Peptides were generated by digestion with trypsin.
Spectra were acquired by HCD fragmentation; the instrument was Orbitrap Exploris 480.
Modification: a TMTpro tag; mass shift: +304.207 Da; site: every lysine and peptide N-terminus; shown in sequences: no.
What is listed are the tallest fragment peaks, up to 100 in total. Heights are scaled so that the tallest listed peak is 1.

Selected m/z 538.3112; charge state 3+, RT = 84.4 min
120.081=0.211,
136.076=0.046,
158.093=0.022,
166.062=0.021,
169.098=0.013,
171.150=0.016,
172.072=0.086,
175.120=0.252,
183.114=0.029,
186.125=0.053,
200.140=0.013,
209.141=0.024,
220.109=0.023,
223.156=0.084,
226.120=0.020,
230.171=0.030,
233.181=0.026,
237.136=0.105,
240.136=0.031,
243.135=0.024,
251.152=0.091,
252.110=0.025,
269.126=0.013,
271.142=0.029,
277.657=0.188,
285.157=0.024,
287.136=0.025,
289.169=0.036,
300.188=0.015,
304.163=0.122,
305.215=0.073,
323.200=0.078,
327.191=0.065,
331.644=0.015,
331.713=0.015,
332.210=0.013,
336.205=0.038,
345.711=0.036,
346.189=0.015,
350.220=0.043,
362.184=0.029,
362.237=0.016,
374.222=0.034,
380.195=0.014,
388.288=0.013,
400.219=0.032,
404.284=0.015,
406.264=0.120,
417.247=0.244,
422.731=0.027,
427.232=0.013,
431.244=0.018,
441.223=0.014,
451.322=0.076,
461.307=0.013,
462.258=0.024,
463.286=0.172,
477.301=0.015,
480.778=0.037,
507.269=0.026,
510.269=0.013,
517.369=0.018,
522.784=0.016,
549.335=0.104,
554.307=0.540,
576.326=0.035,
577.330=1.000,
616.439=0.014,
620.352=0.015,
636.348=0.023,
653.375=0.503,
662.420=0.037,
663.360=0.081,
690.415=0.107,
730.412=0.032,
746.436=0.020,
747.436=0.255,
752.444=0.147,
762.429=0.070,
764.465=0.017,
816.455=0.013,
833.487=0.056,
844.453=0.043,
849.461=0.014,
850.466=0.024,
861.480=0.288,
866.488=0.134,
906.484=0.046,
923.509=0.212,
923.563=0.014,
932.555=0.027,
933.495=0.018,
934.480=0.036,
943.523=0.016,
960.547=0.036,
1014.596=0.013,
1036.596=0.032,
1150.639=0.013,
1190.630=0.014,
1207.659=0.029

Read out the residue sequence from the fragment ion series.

Converting the precursor at m/z 538.3112 (3+) to neutral mass gives 1611.912 Da.

Starting from water plus a proton (19.018), the y series reads from the C-terminus:
y1 175.120: +156.102 = R
y2 304.163: +129.043 = E
y3 417.247: +113.084 = L/I
y4 554.307: +137.060 = H
y5 653.375: +99.068 = V
y6 752.444: +99.069 = V
y7 866.488: +114.044 = N
y8 923.509: +57.021 = G
y9 1036.596: +113.087 = L/I
y10 1150.639: +114.043 = N
y11 1207.659: +57.020 = G
Interval from the last y ion to the full peptide (MH+): 405.26 = T with the terminal +304.21

b series, reading in from the N-terminus, initial value a proton (1.007):
b1 406.264: +405.257 = T with the terminal +304.21
b2 463.286: +57.022 = G
b3 577.330: +114.044 = N
b4 690.415: +113.085 = L/I
b5 747.436: +57.021 = G
b6 861.480: +114.044 = N
b7 960.547: +99.067 = V

We match the spectrum to TGNLGNVVHIER, calculated mass 1611.902 Da. Caveat: nothing in these steps tells L from I.

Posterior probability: 99%
Interpreted peaks: 158.093 = y1-NH3; 172.072 = GN internal; 175.120 = y1; 209.141 = VH-CO internal; 223.156 = HI-CO internal; 237.136 = VH internal; 243.135 = IE internal; 251.152 = HI internal; 271.142 = GNV internal; 277.657 = y4++; 285.157 = GNL internal; 287.136 = y2-NH3; 304.163 = y2; 305.215 = intact tag; 327.191 = y5++; 336.205 = VVH internal; 350.220 = VHI internal; 362.184 = HIE-H2O internal; 380.195 = HIE internal; 400.219 = y3-NH3; 406.264 = b1; 417.247 = y3; 462.258 = y8++; 463.286 = b2; 549.335 = a3; 554.307 = y4; 577.330 = b3; 636.348 = y5-NH3; 653.375 = y5; 662.420 = a4; 690.415 = b4; 730.412 = b5-NH3; 747.436 = b5; 752.444 = y6; 833.487 = a6; 844.453 = b6-NH3; 849.461 = y7-NH3; 861.480 = b6; 866.488 = y7; 906.484 = y8-NH3; 923.509 = y8; 932.555 = a7; 943.523 = b7-NH3; 960.547 = b7; 1036.596 = y9; 1150.639 = y10; 1190.630 = y11-NH3; 1207.659 = y11